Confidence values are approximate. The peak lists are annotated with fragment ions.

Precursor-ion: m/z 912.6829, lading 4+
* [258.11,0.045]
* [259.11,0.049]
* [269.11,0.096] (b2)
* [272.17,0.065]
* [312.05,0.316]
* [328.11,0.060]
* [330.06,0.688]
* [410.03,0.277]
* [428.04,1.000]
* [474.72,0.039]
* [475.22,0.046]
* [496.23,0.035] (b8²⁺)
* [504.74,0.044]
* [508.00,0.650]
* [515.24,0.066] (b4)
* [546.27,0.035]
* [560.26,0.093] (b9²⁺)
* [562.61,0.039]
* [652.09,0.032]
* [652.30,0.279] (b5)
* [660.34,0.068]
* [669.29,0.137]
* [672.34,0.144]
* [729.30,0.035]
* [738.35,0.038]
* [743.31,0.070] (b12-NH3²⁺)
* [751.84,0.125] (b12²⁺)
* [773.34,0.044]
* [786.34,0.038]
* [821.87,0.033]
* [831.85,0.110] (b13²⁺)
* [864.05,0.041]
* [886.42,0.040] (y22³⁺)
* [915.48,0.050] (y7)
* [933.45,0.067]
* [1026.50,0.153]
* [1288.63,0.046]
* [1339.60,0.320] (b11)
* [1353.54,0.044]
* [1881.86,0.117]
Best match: HMVFHPNQQYGYC[Carbamidomethyl]VNELNSSIDVWELKDPK - strong
Mods: carbamidomethylation on C13; Explained intensity: 23%; Bond coverage: 9 of 29

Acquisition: The enzyme used for digestion was trypsin.